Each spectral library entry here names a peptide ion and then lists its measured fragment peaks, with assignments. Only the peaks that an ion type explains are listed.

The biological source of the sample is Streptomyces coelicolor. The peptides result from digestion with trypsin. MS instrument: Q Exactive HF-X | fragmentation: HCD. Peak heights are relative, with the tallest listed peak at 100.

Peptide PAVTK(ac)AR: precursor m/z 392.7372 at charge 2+
112.087 / 1% <immonium R-NH3>
126.092 / 15% <immonium K(ac)-NH3>
141.102 / 63% <a2>
143.118 / 4% <immonium K(ac)>
157.110 / 1% <y1-H2O>
158.092 / 3% <y1-NH3>
169.097 / 66% <b2>
171.113 / 1% <int(AV)>
175.119 / 17% <y1>
201.123 / 1% <int(VT)>
242.149 / 2% <int(K(ac)A)>
246.157 / 4% <y2>
254.150 / 1% <int(TK(ac)-H2O)>
268.165 / 6% <b3>
272.160 / 5% <int(TK(ac))>
343.200 / 3% <int(TK(ac)A)>
353.219 / 3% <int(VTK(ac)-H2O)>
371.229 / 1% <int(VTK(ac))>
399.235 / 3% <y3-NH3>
416.261 / 10% <y3>
499.296 / 2% <y4-H2O>
500.285 / 3% <y4-NH3>
517.310 / 53% <y4>
598.368 / 2% <y5-H2O>
616.378 / 86% <y5>
669.404 / 2% <y6-H2O>
670.392 / 2% <y6-NH3>
687.415 / 100% <y6>
P(correct): 99%